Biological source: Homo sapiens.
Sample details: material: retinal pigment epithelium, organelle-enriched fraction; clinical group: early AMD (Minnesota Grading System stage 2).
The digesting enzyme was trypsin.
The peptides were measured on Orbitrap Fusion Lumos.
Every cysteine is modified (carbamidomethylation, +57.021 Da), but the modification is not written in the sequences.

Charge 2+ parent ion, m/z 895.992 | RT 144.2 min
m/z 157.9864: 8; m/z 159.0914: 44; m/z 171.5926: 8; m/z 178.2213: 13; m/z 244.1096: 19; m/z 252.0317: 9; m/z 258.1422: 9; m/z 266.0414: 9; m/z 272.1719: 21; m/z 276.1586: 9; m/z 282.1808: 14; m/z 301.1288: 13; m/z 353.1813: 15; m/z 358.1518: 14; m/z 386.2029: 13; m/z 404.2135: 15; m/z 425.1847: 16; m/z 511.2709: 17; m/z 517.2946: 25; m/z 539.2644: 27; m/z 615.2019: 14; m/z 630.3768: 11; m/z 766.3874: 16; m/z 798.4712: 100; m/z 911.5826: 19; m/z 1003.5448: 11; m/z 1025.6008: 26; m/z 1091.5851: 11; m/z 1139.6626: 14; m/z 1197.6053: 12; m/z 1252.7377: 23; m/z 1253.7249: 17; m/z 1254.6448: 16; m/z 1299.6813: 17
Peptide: (-17.03)-QAIGWNINIPALLQEK
Estimated probability: 99%
Alternatives: none
PTMs: cyclisation to pyroglutamate on the N-terminus
Theoretical neutral mass: 1789.9727 Da
Backbone bonds with an ion: 8 of 15
Source protein: WD repeat-containing protein 37 (WDR37, Q9Y2I8)
Protein positions: 479-494
What each peak is: y2 (276.1586), y3 (404.2135), y4 (517.2946), y5 (630.3768), y7 (798.4712), y9 (1025.6008), y11 (1252.7377), b4 (353.1813), b5 (539.2644), b7 (766.3874), y2-18 (258.1422), y3-18 (386.2029), internal GW (244.1096), internal IPA (282.1808), internal WN (301.1288), internal GWN (358.1518), imm W (159.0914)